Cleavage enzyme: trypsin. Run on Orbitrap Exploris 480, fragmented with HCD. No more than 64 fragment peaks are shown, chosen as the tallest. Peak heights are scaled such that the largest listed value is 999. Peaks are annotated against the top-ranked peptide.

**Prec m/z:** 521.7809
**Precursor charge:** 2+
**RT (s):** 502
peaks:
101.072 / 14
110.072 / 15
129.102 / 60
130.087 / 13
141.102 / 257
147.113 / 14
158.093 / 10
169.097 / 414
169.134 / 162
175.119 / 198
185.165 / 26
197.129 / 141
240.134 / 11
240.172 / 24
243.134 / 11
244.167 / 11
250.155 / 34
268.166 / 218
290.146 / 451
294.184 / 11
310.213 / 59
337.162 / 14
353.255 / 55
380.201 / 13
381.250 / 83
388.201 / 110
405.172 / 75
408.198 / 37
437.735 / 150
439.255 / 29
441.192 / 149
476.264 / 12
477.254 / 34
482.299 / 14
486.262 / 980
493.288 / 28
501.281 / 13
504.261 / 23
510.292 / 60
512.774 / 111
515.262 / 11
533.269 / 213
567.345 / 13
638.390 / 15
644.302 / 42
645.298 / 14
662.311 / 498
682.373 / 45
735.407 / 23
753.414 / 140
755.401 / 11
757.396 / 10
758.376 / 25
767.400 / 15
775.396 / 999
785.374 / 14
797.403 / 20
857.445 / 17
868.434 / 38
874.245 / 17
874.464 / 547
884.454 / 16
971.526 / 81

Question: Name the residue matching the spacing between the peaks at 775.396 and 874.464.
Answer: Measured gap 99.068 versus residue mass 99.068: a match to valine (V).

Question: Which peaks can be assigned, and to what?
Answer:
  175.119 y1
  290.146 y2
  405.172 y3
  533.269 y4
  662.311 y5
  775.396 y6
  388.201 y6++
  874.464 y7
  437.735 y7++
  971.526 y8
  486.262 y8++
  169.097 b2
  268.166 b3
  381.250 b4
  510.292 b5
  638.390 b6
  753.414 b7
  868.434 b8
  158.093 y1-NH3
  515.262 y4-H2O
  644.302 y5-H2O
  758.376 y6-NH3
  857.445 y7-NH3
  477.254 y8-H2O++
  250.155 b3-H2O
  735.407 b7-H2O
  141.102 a2
  240.172 a3
  353.255 a4
  482.299 a5
  512.774 parent-H2O++
  169.134 int PV-CO
  197.129 int PV
  243.134 int LE
  310.213 int PVL
  439.255 int PVLE
  682.373 int PVLEKD

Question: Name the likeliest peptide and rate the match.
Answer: APVLEKDDR
Estimated probability: 0.99

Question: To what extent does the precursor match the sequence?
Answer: The calculated m/z is 521.7800, so the error is +1.7 ppm.

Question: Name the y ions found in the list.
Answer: y1, y2, y3, y4, y5, y6, y7 and y8.

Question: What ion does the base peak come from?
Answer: The annotation at m/z 775.396 is y6, which stands for the last 6 residues (LEKDDR), charge 1+.

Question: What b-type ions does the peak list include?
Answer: b2, b3, b4, b5, b6, b7 and b8.